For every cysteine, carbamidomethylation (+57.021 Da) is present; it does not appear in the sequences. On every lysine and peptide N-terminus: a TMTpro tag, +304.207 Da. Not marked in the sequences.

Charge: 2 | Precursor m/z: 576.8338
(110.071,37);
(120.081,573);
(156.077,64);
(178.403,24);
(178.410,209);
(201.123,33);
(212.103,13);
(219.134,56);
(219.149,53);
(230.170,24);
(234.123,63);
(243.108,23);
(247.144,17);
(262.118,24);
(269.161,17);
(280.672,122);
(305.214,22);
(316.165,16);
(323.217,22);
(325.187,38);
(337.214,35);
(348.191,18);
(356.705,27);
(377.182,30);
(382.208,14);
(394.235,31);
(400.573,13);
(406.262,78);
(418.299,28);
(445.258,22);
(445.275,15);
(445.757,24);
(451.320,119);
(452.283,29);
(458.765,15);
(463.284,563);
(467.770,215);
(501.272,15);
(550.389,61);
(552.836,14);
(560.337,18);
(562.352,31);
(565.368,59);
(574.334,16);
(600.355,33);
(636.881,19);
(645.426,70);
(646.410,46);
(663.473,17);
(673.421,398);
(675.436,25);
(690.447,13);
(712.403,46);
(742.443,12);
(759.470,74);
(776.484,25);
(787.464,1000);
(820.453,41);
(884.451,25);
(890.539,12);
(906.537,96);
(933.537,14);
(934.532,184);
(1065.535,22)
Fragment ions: y_2 +VT (219.134), b_1 +T (406.262), b_2 +G (463.284), b_3 +P (560.337), b_4 +L (673.421), b_5 +N (787.464), b_6 +F (934.532), y_2-H2O (201.123), y_3-H2O (348.191), b_2-H2O (445.275), a_4 (645.426), a_5 (759.470), a_6 (906.537), FV-CO internal (219.149), NF-CO internal (234.123), FV internal (247.144), NF internal (262.118), PLN internal (325.187), GPLN internal (382.208), F immonium (120.081), whole tag (305.214)
Putative IDs: {"TGPLNFVT": 0.99}
Modifications: only the fixed ones
Formula: C47[13C]7H86N10[15N]2O15
Mass error: +1.7 ppm
Bonds covered: 6 of 7
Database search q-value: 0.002
Peptide ends: one end was not made by the enzyme

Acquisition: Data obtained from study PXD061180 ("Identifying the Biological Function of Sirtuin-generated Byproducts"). The material is from Homo sapiens. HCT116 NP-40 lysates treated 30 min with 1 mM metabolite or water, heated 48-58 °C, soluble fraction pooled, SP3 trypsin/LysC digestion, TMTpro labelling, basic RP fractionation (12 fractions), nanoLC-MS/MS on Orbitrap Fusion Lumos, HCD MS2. For digestion, trypsin was used. Acquisition: HCD on Orbitrap Fusion Lumos.